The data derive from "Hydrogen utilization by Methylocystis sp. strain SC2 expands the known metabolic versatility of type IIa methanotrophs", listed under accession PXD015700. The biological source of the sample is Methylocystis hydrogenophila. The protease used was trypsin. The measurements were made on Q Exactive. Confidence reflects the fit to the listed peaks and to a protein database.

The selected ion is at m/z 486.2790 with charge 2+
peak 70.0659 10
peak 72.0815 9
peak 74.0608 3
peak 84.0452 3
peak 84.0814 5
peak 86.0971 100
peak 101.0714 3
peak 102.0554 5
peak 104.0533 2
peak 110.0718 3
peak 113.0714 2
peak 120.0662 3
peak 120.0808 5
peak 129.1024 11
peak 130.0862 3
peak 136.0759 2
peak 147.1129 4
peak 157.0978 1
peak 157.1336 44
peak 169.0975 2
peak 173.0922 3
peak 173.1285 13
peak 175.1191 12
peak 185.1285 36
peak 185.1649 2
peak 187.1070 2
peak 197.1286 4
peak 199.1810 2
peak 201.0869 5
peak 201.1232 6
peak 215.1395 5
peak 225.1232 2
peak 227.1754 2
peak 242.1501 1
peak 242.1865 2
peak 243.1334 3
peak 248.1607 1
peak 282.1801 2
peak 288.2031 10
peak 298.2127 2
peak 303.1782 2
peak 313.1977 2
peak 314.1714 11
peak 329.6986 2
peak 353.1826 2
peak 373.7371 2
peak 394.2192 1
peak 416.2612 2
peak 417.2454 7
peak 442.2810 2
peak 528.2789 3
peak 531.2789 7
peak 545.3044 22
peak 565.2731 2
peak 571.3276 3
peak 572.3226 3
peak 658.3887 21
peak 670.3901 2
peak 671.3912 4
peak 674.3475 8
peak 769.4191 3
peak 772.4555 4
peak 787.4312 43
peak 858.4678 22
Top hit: LAQ(deam)LQELR [0.99]
Theoretical neutral mass: 970.5447 Da
Explained intensity: 71%
Bonds covered: 7 of 7
Order not shown by the fragments: none
Labelled peaks:
peak 70.0659 10 = ?
peak 72.0815 9 = ?
peak 74.0608 3 = ?
peak 84.0452 3 = immonium E-H2O
peak 84.0814 5 = ?
peak 86.0971 100 = immonium L/I
peak 101.0714 3 = immonium Q
peak 102.0554 5 = immonium E
peak 104.0533 2 = ?
peak 110.0718 3 = ?
peak 113.0714 2 = ?
peak 120.0662 3 = ?
peak 120.0808 5 = ?
peak 129.1024 11 = ?
peak 130.0862 3 = ?
peak 136.0759 2 = ?
peak 147.1129 4 = ?
peak 157.0978 1 = ?
peak 157.1336 44 = a2
peak 169.0975 2 = ?
peak 173.0922 3 = internal AQ(deam)-CO
peak 173.1285 13 = ?
peak 175.1191 12 = y1
peak 185.1285 36 = b2
peak 185.1649 2 = ?
peak 187.1070 2 = ?
peak 197.1286 4 = ?
peak 199.1810 2 = ?
peak 201.0869 5 = internal AQ(deam)
peak 201.1232 6 = ?
peak 215.1395 5 = internal Q(deam)L-CO
peak 225.1232 2 = ?
peak 227.1754 2 = ?
peak 242.1501 1 = internal LQ
peak 242.1865 2 = ?
peak 243.1334 3 = internal Q(deam)L
peak 248.1607 1 = ?
peak 282.1801 2 = ?
peak 288.2031 10 = y2
peak 298.2127 2 = ?
peak 303.1782 2 = ?
peak 313.1977 2 = ?
peak 314.1714 11 = b3
peak 329.6986 2 = y5^2+
peak 353.1826 2 = ?
peak 373.7371 2 = ?
peak 394.2192 1 = y6^2+
peak 416.2612 2 = ?
peak 417.2454 7 = y3
peak 442.2810 2 = ?
peak 528.2789 3 = y4-NH3
peak 531.2789 7 = ?
peak 545.3044 22 = y4
peak 565.2731 2 = ?
peak 571.3276 3 = ?
peak 572.3226 3 = ?
peak 658.3887 21 = y5
peak 670.3901 2 = ?
peak 671.3912 4 = ?
peak 674.3475 8 = ?
peak 769.4191 3 = y6-H2O
peak 772.4555 4 = ?
peak 787.4312 43 = y6
peak 858.4678 22 = y7